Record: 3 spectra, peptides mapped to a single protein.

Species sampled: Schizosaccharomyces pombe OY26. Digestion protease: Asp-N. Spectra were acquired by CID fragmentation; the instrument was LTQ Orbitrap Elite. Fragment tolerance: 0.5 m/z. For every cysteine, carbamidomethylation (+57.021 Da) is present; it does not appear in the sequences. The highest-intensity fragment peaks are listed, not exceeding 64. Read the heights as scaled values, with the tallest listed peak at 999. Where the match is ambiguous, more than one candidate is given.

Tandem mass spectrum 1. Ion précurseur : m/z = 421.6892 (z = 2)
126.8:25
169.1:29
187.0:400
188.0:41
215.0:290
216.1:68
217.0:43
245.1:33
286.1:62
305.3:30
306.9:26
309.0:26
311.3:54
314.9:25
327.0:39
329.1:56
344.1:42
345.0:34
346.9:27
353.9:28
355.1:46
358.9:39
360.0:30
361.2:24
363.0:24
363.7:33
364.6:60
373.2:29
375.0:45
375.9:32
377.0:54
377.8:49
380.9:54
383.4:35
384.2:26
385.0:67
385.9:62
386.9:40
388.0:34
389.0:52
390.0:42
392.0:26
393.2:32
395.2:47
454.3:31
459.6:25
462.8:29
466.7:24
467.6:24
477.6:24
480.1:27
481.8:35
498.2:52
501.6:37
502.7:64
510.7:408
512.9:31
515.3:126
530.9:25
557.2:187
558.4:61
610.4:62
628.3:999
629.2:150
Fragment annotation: 557.2 -> y4, 628.3 -> y5, 215.0 -> b2, 286.1 -> b3, 373.2 -> b4, 187.0 -> a2, 629.2 -> y5 13C
Possible identities: {"DVASKYC": "99%"}

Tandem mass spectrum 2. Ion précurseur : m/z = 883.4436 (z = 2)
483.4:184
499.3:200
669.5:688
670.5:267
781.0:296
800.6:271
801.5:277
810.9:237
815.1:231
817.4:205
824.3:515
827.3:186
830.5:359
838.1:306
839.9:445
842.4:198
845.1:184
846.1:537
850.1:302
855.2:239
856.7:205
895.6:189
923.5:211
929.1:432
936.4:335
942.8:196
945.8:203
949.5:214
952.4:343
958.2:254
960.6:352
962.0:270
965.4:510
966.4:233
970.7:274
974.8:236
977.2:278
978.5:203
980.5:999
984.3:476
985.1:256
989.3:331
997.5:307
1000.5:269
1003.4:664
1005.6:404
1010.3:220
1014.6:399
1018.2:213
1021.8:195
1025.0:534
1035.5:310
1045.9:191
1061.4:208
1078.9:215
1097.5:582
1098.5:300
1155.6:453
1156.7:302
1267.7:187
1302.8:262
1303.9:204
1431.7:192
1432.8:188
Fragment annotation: 1097.5 -> y9, 1267.7 -> y11, 499.3 -> b5, 669.5 -> b7, 800.6 -> b8, 1155.6 -> b11, 1302.8 -> b12, 1431.7 -> b13, 949.5 -> y8-NH3, 670.5 -> b7 13C, 1098.5 -> y9 13C, 1156.7 -> b11 13C, 1303.9 -> b12 13C, 1432.8 -> b13 13C
Possible identities: {"DAKLAGIMQNIFEQST": "99%"}

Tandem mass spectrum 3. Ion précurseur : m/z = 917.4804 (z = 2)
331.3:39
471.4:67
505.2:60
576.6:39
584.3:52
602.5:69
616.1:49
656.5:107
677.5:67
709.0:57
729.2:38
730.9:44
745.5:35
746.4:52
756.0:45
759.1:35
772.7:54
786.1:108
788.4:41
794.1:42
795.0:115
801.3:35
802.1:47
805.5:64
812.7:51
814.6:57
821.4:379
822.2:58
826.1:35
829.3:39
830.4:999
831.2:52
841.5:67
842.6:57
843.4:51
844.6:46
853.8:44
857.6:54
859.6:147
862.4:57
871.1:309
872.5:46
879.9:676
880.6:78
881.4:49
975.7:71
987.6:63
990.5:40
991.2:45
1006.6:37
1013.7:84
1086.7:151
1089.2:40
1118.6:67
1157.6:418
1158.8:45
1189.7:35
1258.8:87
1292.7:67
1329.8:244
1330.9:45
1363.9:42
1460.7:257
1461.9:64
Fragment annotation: 677.5 -> y7, 975.7 -> y10, 1363.9 -> y14, 471.4 -> b5, 746.4 -> b8, 859.6 -> b9, 987.6 -> b10, 1086.7 -> b11, 1157.6 -> b12, 1258.8 -> b13, 1329.8 -> b14, 1460.7 -> b15, 795.0 -> b16(2+), 879.9 -> b18(2+), 841.5 -> b9-H2O, 656.5 -> b14-H2O(2+), 786.1 -> b16-H2O(2+), 871.1 -> b18-H2O(2+), 1158.8 -> b12 13C, 1330.9 -> b14 13C, 1461.9 -> b15 13C
Possible identities: {"DGANIAGFLKVATAMQAVG": "99%"}

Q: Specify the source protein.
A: NADP-specific glutamate dehydrogenase (gdh1, P78804).

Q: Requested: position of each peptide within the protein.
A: DAKLAGIMQNIFEQST (396-411), DVASKYC (412-418), DGANIAGFLKVATAMQAVG (430-448).

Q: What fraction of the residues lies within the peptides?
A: 42 of 451 residues; coverage 9%.